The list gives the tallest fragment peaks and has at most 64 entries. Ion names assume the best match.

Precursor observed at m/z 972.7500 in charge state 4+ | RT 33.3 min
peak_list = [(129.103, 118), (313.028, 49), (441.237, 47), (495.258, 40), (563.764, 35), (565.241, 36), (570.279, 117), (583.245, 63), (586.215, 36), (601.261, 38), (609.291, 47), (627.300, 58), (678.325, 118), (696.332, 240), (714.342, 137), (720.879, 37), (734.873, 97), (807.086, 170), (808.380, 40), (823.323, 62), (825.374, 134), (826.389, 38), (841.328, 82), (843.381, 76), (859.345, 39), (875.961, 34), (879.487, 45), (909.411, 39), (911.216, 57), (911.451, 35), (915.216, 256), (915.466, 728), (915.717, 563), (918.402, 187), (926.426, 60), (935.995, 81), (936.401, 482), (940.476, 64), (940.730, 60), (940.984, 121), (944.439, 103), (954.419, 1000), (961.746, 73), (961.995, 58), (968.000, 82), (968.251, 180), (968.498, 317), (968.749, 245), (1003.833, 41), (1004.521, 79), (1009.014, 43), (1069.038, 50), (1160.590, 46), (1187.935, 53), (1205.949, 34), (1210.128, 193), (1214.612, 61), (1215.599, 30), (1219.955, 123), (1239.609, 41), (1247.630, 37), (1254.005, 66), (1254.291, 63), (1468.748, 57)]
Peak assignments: 879.487 y8, 935.995 y18²⁺, 1004.521 y19²⁺ +H, 1069.038 y20²⁺ +E, 1210.128 y23²⁺ +PGK, 807.086 y23³⁺, 1219.955 y35³⁺, 915.216 y35⁴⁺, 678.325 b13²⁺, 1468.748 b14 +L, 734.873 b14²⁺, 875.961 b17²⁺ +PGK, 940.476 b18²⁺ +E, 1009.014 b19²⁺ +H, 1214.612 b35³⁺, 1247.630 b36³⁺ +V, 129.103 y1-H2O, 968.000 prec-H2O⁴⁺, 968.251 prec-NH3⁴⁺, 915.466 y35⁴⁺ M+1, 915.717 y35⁴⁺ M+2, 940.984 b18²⁺ M+1, 968.498 prec-NH3⁴⁺ M+1, 968.749 prec-NH3⁴⁺ M+2
Call: KTPPAGREETSSNLPGKEHPGRPPSSPTDATIGQYVK as its M+1 isotope [0.90]
Molecular formula: C167H268N50O57
Explained intensity: 49%
Bonds covered: 9 of 36
Protein: KN motif and ankyrin repeat domain-containing protein 4 (KANK4, Q5T7N3)
Protein positions: 529-565
Observed mass: 3886.971 Da (M+1 peak)
Stretches of unproven order: K1-T2, P3-N13, P15-K17, P20-D29, A30-Y35

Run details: Sample species: Homo sapiens. Protease: trypsin. Fragmented by HCD.